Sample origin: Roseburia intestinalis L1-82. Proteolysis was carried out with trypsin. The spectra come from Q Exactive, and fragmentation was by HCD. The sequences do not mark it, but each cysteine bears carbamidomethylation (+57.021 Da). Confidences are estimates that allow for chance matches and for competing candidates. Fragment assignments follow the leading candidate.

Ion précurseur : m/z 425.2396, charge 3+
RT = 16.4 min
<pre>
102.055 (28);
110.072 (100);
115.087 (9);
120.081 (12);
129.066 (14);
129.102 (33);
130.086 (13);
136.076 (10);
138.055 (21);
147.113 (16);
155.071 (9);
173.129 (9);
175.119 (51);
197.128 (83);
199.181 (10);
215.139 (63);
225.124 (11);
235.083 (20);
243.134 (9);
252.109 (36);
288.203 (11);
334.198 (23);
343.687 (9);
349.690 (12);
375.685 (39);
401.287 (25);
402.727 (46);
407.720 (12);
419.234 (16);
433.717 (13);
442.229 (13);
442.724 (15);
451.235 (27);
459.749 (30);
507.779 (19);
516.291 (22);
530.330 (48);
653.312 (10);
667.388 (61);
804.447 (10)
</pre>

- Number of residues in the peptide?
  10 residues.

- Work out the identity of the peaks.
  a1+ at 102.055; Imm-H at 110.072; y1+ at 175.119; a2+ at 215.139; b2-H2O+ at 225.124; b2+ at 243.134; NH internal at 252.109; y2+ at 288.203; y5++ at 334.198; y3+ at 401.287; y6++ at 402.727; p-H2O+++ at 419.234; y7-NH3++ at 451.235; y7++ at 459.749; y8-NH3++ at 507.779; y8++ at 516.291; y4+ at 530.330; y5+ at 667.388; y6+ at 804.447

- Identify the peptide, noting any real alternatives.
  ELLNHHELIR
Estimated confidence: 99%

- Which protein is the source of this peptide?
  ATP phosphoribosyltransferase (hisG, A0AAQ2UBH1), residues 110 to 119.

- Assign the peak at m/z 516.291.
  At m/z 516.291 the ion is y8++, which denotes the last 8 residues (LNHHELIR), charge 2+.